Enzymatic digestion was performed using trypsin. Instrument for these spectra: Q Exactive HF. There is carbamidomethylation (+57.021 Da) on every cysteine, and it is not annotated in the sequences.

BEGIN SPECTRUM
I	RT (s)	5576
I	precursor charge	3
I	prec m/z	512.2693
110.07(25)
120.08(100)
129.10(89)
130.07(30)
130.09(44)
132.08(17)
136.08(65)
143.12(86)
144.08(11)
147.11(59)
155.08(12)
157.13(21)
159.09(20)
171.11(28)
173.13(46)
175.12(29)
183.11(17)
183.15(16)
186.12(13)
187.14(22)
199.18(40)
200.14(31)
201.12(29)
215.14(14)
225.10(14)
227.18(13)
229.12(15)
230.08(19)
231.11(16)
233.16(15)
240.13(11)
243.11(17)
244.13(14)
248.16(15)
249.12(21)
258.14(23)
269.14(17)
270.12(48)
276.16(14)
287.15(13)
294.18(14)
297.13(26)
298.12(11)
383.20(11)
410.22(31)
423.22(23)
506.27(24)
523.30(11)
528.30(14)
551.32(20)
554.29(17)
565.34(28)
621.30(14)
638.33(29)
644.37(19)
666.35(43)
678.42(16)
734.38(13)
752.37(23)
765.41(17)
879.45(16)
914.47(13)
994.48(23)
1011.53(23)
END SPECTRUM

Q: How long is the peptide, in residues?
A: Residue count: 12.

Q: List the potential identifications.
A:
- QWLLDNVDKFEK (99%)

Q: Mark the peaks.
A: 120.08 -> imm. F, 129.10 -> y1-H2O, 130.09 -> y1-NH3, 147.11 -> y1, 159.09 -> imm. W, 258.14 -> y2-H2O, 276.16 -> y2, 287.15 -> a2, 297.13 -> b2-H2O, 298.12 -> b2-NH3, 383.20 -> y6++, 410.22 -> b3-H2O, 423.22 -> y3, 506.27 -> parent-H2O+++, 523.30 -> b4-H2O, 551.32 -> y4, 554.29 -> y9++, 638.33 -> b5-H2O, 666.35 -> y5, 752.37 -> b6-H2O, 765.41 -> y6, 879.45 -> y7, 994.48 -> y8